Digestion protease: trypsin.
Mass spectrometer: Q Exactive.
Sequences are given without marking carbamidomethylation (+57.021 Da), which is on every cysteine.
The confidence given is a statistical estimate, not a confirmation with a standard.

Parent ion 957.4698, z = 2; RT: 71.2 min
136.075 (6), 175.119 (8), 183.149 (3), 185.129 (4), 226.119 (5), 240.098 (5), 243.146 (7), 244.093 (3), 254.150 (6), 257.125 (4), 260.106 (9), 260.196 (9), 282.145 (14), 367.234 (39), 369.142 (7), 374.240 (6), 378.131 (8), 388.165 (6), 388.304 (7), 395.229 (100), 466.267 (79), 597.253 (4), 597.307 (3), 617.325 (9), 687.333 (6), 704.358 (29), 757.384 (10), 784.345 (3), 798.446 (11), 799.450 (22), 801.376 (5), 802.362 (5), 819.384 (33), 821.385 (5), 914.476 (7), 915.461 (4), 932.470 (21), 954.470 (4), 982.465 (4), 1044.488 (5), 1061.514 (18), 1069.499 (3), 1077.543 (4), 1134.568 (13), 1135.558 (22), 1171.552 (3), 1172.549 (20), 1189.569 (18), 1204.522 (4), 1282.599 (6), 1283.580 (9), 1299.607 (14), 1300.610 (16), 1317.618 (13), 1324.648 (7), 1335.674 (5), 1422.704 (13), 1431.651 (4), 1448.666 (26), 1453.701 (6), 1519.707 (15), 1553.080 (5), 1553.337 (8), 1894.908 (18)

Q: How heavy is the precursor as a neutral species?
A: Neutral mass: 1912.925 Da; formula: (m/z − 1.00728) × 2.

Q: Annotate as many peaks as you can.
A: 260.196 [y2 +KL] | 374.240 [y3 +N] | 617.325 [y5 +NE] | 704.358 [y6 +S] | 819.384 [y7 +D] | 932.470 [y8 +L] | 1061.514 [y9 +E] | 1189.569 [y10 +Q] | 1317.618 [y11 +Q] | 1448.666 [y12 +M] | 1519.707 [y13 +A] | 282.145 [b3 +[-17.0265]-QAV] | 395.229 [b4 +L] | 466.267 [b5 +A] | 597.307 [b6 +M] | 982.465 [b9 +QQE] | 687.333 [y6-NH3] | 801.376 [y7-H2O] | 802.362 [y7-NH3] | 1044.488 [y9-NH3] | 1171.552 [y10-H2O] | 1172.549 [y10-NH3] | 1299.607 [y11-H2O] | 1300.610 [y11-NH3] | 1431.651 [y12-NH3] | 1077.543 [b10-H2O] | 254.150 [a3] | 367.234 [a4] | 954.470 [a9] | 185.129 [int(LA)] | 243.146 [int(NK)] | 244.093 [int(NE)] | 257.125 [int(QQ)] | 260.106 [int(MQ)] | 388.165 [int(MQQ)]

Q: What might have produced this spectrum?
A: [-17.0265]-QAVLAMQQELDSNENKL
ID confidence: 0.99

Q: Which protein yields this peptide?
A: N5-carboxyaminoimidazole ribonucleotide mutase (purE, A0A0B7GTV9, Treponema phagedenis), residues 148 to 164.

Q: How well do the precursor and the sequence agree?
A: The error is +2.6 ppm relative to the theoretical m/z of 957.4673.

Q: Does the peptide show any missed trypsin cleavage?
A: It contains 1, located after K16.

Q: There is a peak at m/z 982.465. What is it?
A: m/z 982.465 is b9: the first 9 residues (QAVLAMQQE), charge 1+.